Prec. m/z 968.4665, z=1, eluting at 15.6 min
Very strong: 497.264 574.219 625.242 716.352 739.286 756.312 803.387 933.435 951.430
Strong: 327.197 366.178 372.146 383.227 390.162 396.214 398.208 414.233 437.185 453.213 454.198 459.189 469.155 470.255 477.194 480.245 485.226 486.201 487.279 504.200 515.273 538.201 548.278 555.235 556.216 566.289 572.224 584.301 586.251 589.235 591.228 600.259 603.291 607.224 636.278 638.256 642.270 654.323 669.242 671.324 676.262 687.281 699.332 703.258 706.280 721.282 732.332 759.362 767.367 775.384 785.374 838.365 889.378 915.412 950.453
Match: IVNSTSNSF
Confidence: 99%
Mods: none; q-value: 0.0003; Protein match: Protein mono-ADP-ribosyltransferase PARP14 (PARP14, Q460N5); Position in protein: 1244-1252; Neutral mass: 967.459 Da
Fragment ions: 454.198 is y4, 555.235 is y5, 642.270 is y6, 756.312 is y7, 327.197 is b3, 414.233 is b4, 515.273 is b5, 716.352 is b7, 803.387 is b8, 625.242 is y6-NH3, 739.286 is y7-NH3, 838.365 is y8-NH3, 497.264 is b5-H2O, 584.301 is b6-H2O, 699.332 is b7-NH3, 785.374 is b8-H2O, 487.279 is a5, 775.384 is a8, 950.453 is parent-H2O, 951.430 is parent-NH3, 390.162 is NSTS internal

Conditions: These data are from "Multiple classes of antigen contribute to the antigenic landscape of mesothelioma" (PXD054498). Source species: Homo sapiens. Conditions of this sample: material: pleural effusion cells; clinical group: epithelioid malignant pleural mesothelioma; extract: HLA class I peptides (W6/32 immunoprecipitation). No protease step here; the peptides were measured undigested. Instrument of acquisition: Bruker Daltonics timsTOF series.